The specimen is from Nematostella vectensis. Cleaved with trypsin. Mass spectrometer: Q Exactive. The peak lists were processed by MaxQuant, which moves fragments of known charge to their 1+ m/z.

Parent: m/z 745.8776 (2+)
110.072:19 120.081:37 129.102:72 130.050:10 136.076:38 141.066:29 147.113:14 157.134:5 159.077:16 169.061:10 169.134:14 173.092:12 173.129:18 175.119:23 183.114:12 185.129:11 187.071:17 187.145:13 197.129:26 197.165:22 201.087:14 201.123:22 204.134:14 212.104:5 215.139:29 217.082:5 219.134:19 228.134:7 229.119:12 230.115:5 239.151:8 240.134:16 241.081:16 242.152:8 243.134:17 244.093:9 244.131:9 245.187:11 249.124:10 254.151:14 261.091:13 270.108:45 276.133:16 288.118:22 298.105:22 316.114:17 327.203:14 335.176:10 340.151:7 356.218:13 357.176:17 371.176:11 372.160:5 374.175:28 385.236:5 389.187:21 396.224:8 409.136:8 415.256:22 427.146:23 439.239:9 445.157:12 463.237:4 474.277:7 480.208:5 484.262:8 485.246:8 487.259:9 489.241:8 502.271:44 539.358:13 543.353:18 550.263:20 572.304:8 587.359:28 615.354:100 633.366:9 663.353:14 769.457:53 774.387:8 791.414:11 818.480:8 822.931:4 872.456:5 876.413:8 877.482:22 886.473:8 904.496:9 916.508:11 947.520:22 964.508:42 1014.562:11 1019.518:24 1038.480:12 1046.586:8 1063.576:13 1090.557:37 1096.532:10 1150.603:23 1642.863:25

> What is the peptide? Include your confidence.
1) GTEIADIQLSQMGK, 99%

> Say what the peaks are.
129.102: y1-H2O
141.066: b2-H2O
147.113: y1
159.077: b2
204.134: y2
270.108: b3-H2O
288.118: b3
335.176: y3
463.237: y4
550.263: y5
663.353: y6
774.387: y7-NH3
791.414: y7
886.473: y8-H2O
904.496: y8
1019.518: y9
1090.557: y10

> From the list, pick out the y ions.
y1, y2, y3, y4, y5, y6, y7, y8, y9 and y10.